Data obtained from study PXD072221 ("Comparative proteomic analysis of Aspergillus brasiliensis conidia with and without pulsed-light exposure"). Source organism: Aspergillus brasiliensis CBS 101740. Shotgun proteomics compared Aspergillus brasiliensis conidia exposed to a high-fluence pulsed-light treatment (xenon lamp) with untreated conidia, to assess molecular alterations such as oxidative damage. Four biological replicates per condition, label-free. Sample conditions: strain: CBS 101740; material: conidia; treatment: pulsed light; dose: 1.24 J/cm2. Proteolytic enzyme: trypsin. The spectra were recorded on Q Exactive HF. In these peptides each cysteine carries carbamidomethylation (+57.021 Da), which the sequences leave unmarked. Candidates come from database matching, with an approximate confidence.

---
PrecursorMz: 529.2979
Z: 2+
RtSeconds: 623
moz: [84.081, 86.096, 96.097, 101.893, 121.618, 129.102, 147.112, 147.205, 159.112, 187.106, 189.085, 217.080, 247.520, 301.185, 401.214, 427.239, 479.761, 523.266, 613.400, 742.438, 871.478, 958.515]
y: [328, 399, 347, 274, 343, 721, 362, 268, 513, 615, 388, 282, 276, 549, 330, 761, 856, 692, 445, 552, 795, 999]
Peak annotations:
958.515  y9
479.761  y9++
871.478  y8
427.239  y8-H2O++
129.102  y1-H2O
187.106  b2
742.438  y7
301.185  y3
159.112  a2
613.400  y6
86.096  immonium L/I
189.085  int SE-CO
147.112  y1
84.081  immonium K-NH3
217.080  int SE
Rank 1: VSEEALKGPK
Certainty: 99%
PTMs: none
Precursor mass error: -0.3 ppm
Explained intensity: 77%
Cleavages seen: 6 of 9
From protein: Uncharacterized protein (ASPBRDRAFT_141046, A0A1L9V0J0)
Position in protein: 445-454
Organism: Aspergillus brasiliensis
Measured neutral mass: 1056.581 Da
Stretches of unproven order: A5-K7, G8-P9